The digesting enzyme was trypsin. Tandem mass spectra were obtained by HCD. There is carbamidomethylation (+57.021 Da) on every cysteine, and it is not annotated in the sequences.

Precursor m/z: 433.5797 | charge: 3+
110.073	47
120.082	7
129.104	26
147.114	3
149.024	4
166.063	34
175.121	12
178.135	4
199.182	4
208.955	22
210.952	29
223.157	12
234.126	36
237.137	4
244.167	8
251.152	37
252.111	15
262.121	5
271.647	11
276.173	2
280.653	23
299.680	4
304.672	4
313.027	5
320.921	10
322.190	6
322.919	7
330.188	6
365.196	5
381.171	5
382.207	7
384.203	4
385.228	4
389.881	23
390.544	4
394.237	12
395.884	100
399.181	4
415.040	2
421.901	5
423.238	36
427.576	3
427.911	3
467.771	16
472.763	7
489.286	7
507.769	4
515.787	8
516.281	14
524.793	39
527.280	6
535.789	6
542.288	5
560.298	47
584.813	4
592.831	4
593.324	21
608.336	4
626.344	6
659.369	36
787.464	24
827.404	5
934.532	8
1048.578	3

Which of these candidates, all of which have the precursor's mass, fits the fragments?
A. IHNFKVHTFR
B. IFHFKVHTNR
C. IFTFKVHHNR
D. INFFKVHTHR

Answer: A
Number of matched b and y ions: 16 for A, 3 for B, 2 for C and 2 for D.

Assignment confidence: very strong, 99%
Annotation: y1 at 175.121; y2 at 322.190; y3 at 423.238; y4 at 560.298; y4++ at 280.653; y5 at 659.369; y5++ at 330.188; y6 at 787.464; y6++ at 394.237; y7 at 934.532; y7++ at 467.771; y8 at 1048.578; y8++ at 524.793; y9++ at 593.324; y9+++ at 395.884; b2 at 251.152; b3 at 365.196; y4-H2O at 542.288; y4-H2O++ at 271.647; y6-H2O++ at 385.228; y8-H2O++ at 515.787; y8-NH3++ at 516.281; y9-NH3++ at 584.813; a2 at 223.157; parent-H2O+++ at 427.576; internal-NF-CO at 234.126; internal-VH at 237.137; internal-HN at 252.111; internal-NF at 262.121; internal-FK at 276.173; internal-HNF at 399.181; internal-NFKV at 489.286; internal-HNFK at 527.280; imm(H) at 110.073; imm(F) at 120.082; parent-H2O+++ isotope at 427.911